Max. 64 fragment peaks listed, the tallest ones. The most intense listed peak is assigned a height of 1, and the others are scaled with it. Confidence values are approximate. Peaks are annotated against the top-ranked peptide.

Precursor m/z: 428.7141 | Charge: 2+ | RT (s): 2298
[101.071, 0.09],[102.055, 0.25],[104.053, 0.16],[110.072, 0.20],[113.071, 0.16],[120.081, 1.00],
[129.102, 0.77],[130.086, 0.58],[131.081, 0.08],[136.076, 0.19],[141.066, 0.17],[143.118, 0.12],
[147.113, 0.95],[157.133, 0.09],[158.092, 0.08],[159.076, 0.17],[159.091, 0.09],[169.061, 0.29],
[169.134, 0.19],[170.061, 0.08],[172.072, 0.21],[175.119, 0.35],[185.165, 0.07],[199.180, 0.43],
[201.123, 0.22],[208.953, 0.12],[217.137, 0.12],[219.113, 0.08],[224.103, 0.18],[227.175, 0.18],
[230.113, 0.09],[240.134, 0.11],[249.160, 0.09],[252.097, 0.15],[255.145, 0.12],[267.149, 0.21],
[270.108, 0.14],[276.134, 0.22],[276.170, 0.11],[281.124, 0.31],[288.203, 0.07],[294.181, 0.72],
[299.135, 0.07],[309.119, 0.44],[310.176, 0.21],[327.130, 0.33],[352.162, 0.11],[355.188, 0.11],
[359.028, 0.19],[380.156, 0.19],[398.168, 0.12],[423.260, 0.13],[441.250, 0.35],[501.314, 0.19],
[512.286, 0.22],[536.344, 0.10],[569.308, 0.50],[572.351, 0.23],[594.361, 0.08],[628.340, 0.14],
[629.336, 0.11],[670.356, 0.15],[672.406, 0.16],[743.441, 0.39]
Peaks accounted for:
102.055 a1
120.081 F immonium
129.102 y1-H2O
130.086 y1-NH3
147.113 y1
159.076 a2
169.061 b2-H2O
219.113 int. AF
230.113 int. TGA
270.108 b3-H2O
276.134 int. GAF
276.170 y2-H2O
294.181 y2
327.130 b4-H2O
355.188 y7-H2O++
398.168 b5-H2O
441.250 y3
512.286 y4
569.308 y5
670.356 y6
First choice: EGTGAFFK, probability 99%
PTMs: none
Molecular formula: C40H57N9O12
Share of listed intensity explained: 49%
Backbone bonds with an ion: 6 of 7
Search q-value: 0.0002
Observed mass: 855.414 Da
Order not fixed by the main ion series: E1-G2

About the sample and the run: The biological material was derived from Drosophila melanogaster. Proteins were cut into peptides with trypsin. Recorded with HCD fragmentation (instrument: Q Exactive).